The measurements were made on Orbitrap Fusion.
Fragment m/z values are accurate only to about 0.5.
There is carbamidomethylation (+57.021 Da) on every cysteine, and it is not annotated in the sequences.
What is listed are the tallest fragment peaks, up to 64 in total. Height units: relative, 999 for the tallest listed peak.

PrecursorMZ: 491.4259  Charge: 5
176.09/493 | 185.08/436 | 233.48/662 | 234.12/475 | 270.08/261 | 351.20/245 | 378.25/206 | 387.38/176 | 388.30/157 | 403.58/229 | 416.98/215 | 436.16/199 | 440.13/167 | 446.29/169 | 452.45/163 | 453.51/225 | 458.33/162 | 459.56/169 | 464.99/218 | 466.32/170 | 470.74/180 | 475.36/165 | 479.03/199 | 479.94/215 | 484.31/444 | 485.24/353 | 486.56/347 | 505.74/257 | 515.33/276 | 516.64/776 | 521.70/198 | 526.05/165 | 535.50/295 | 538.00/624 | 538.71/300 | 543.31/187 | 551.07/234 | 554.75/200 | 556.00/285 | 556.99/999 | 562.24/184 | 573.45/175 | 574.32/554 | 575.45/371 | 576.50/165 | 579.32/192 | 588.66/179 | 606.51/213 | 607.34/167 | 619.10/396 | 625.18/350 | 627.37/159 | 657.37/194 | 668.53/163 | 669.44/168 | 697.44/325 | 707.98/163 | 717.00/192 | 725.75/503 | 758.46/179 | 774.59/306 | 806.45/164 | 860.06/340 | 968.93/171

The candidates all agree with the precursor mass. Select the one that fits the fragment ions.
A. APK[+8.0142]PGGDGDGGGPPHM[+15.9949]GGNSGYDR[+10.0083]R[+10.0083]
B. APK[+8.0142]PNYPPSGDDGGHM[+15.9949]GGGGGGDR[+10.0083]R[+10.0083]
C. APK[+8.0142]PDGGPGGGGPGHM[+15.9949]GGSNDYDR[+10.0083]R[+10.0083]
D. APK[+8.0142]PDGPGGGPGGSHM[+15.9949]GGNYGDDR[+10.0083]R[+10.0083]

Choose D, APK[+8.0142]PDGPGGGPGGSHM[+15.9949]GGNYGDDR[+10.0083]R[+10.0083]. Compare the matched b and y ions: 15 for A, 14 for B, 18 for C and 21 for D.

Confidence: 0.99
Labelled peaks: 176.09 (y2^2) | 185.08 (y1) | 351.20 (y2) | 458.33 (y7^2) | 466.32 (y3) | 486.56 (y13^3 or y8^2) | 505.74 (y14^3) | 515.33 (y9^2) | 538.00 (y15^3) | 556.99 (y16^3) | 574.32 (b6) | 625.18 (b21^3) | 657.37 (y11^2 or b22-H2O^3) | 806.45 (y15^2) | 968.93 (y20^2)